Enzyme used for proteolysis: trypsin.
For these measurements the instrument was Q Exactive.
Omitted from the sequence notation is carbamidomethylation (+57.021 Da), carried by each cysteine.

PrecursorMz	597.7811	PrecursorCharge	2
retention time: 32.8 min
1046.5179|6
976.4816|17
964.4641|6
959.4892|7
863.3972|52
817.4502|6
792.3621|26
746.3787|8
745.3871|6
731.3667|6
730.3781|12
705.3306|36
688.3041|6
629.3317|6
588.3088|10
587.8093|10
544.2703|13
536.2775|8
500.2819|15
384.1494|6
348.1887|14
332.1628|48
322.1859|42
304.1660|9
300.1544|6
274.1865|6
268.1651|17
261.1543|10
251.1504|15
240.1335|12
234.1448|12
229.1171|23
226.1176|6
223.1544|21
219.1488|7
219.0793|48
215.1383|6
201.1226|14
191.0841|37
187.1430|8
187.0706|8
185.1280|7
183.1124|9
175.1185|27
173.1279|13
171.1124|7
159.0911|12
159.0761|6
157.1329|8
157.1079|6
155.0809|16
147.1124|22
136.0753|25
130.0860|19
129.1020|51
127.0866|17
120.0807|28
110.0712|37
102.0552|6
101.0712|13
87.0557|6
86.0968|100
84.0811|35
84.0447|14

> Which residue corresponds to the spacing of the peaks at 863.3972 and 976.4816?
Gap: 113.0844 | Match: leucine or isoleucine (L/I) | Residue mass: 113.0841

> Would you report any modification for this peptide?
Yes, it carries oxidation on M1.

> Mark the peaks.
y(1)+ +R = 175.1185, y(2)+ +F = 322.1859, y(6)+ = 705.3306, y(7)+ +S = 792.3621, y(8)+ +A = 863.3972, y(9)+ +I = 976.4816, b(2)+ +M[Oxidation]A = 219.0793, b(3)+ +I = 332.1628, y(1)-H2O+ = 157.1079, y(6)-NH3+ = 688.3041, b(2)-CH4SO+ = 155.0809, b(3)-CH4SO+ = 268.1651, a(2)+ = 191.0841, a(3)+ = 304.1660, AI-CO internal = 157.1329, AS internal = 159.0761, AI internal = 185.1280, PGND internal = 384.1494, L/I immonium = 86.0968, N immonium = 87.0557, F immonium = 120.0807

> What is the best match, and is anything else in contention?
#1 M[Oxidation]AIASPGNDFR 99%

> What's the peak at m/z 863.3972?
The ion y(8)+ accounts for m/z 863.3972: the last 8 residues (ASPGNDFR), charge 1+.

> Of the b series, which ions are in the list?
b2 and b3.